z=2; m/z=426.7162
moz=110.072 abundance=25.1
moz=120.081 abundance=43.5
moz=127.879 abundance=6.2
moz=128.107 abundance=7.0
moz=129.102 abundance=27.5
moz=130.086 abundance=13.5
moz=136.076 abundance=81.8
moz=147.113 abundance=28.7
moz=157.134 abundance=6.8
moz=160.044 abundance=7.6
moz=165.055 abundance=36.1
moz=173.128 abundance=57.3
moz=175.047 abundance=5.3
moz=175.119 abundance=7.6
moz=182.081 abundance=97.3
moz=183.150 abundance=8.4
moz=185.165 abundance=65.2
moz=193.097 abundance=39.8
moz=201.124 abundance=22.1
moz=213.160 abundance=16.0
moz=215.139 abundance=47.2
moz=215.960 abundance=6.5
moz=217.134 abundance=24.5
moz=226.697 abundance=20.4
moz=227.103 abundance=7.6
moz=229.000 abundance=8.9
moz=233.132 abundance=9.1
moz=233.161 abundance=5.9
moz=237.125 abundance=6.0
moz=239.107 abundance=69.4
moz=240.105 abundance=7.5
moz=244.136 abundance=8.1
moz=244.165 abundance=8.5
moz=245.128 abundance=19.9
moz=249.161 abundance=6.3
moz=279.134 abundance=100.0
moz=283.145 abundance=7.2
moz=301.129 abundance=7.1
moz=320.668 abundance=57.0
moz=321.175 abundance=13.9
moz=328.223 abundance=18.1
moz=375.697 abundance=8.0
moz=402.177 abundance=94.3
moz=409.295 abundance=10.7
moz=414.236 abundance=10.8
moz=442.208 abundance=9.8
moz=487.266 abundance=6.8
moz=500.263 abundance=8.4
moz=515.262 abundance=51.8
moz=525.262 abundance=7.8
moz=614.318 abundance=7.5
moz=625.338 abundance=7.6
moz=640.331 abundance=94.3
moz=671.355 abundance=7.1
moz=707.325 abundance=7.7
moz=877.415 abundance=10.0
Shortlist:
1) THYIVGY	80%
Identified fragments:
- immonium H, 110.072
- immonium Y, 136.076
- y(1), 182.081
- y(2), 239.107
- b(3), 402.177
- a(4), 487.266
- b(4), 515.262
- b(5), 614.318
- b(6), 671.355

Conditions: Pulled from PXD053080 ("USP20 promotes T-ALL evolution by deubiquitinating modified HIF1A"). The sample was obtained from Homo sapiens. Conditions of this sample: material: cell lysate immunoprecipitate; genotype: USP20-Flag overexpression; treatment: anti-Flag (USP20-Flag) pull-down. The peptides come from proteins digested with trypsin. Spectra from Orbitrap Exploris 480. Fragment m/z values are singly charged equivalents where a charge could be assigned, and as recorded otherwise.